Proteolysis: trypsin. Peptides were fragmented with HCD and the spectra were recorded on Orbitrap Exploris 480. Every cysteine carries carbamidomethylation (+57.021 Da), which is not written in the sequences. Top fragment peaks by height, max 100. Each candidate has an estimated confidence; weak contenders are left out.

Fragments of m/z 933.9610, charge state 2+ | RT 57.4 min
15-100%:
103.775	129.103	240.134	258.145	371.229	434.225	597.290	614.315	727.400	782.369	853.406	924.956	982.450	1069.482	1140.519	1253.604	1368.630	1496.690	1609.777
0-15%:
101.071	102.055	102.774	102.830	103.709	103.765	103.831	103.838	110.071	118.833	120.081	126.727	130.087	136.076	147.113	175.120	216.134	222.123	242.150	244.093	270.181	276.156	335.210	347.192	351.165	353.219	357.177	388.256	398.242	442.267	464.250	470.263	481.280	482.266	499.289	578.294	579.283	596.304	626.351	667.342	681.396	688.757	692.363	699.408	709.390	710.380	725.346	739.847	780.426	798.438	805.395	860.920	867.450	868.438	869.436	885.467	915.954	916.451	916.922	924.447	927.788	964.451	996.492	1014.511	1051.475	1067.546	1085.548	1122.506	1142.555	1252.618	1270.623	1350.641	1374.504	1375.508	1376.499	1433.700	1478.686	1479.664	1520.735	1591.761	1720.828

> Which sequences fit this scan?
EKLQDIASEAGQYSAEK (prob. 99%)

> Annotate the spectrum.
immonium Q at 101.071 | a1 at 102.055 | y1-H2O at 129.103 | y1-NH3 at 130.087 | immonium Y at 136.076 | y1 at 147.113 | b2-H2O at 240.134 | LQ internal at 242.150 | QD internal at 244.093 | b2 at 258.145 | y2 at 276.156 | y3 at 347.192 | b3-H2O at 353.219 | LQD internal at 357.177 | b3 at 371.229 | y4 at 434.225 | LQDI internal at 470.263 | b4-H2O at 481.280 | b4-NH3 at 482.266 | b4 at 499.289 | y5-H2O at 579.283 | b5-H2O at 596.304 | y5 at 597.290 | b5 at 614.315 | a6 at 699.408 | b6-H2O at 709.390 | b6-NH3 at 710.380 | y6 at 725.346 | b6 at 727.400 | y14-H2O²⁺ at 739.847 | b7-H2O at 780.426 | y7 at 782.369 | b7 at 798.438 | y15²⁺ at 805.395 | y8 at 853.406 | b8-NH3 at 868.438 | y16²⁺ at 869.436 | b8 at 885.467 | precursor-H2O²⁺ at 924.956 | y9 at 982.450 | b9 at 1014.511 | y10-H2O at 1051.475 | b10-H2O at 1067.546 | y10 at 1069.482 | b10 at 1085.548 | y11-H2O at 1122.506 | y11 at 1140.519 | b12-H2O at 1252.618 | y12 at 1253.604 | b12 at 1270.623 | y13 at 1368.630 | b13 at 1433.700 | y14-H2O at 1478.686 | y14-NH3 at 1479.664 | y14 at 1496.690 | b14 at 1520.735 | b15 at 1591.761 | y15 at 1609.777